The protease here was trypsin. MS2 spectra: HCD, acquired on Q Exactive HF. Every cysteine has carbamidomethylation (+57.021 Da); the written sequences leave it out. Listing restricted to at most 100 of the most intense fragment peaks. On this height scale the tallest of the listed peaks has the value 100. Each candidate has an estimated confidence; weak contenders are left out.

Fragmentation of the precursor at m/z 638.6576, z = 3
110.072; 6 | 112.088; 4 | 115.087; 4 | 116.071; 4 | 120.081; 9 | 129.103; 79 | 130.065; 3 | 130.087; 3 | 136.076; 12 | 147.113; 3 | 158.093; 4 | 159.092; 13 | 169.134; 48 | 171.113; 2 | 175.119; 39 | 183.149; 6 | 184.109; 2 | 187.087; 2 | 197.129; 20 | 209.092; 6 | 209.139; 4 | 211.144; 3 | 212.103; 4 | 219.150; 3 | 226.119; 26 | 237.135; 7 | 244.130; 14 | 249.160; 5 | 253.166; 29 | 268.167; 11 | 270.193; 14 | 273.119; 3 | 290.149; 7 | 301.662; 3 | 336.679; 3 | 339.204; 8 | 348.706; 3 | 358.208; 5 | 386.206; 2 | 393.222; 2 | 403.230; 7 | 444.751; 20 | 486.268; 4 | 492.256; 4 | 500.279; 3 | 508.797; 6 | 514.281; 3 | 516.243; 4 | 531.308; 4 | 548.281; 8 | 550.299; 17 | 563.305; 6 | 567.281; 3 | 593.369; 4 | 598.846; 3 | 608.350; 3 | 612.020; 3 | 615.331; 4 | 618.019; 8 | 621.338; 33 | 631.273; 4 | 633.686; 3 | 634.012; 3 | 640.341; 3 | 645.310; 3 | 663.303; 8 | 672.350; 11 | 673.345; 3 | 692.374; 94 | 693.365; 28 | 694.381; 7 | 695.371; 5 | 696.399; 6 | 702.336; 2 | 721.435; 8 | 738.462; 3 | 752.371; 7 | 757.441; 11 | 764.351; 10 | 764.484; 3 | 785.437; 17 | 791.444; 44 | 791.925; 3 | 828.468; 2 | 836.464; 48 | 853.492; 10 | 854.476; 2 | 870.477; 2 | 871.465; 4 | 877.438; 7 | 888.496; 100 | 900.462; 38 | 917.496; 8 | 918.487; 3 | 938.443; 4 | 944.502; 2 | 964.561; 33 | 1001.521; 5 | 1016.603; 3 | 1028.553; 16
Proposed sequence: HVPGTPYWVITN[+0.9840]TNTGR
Assignment confidence: toss-up, 55%
Close rivals: another sequence or form - toss-up, 45%
Measured neutral mass: 1912.951 Da
Ions assigned: 175.119: y1; 548.281: y5; 663.303: y6; 764.351: y7; 877.438: y8; 237.135: b2; 492.256: b5; 752.371: b7; 938.443: b8; 158.093: y1-NH3; 209.139: a2; 110.072: H immonium; 112.088: R-NH3 immonium; 136.076: Y immonium; 159.092: W immonium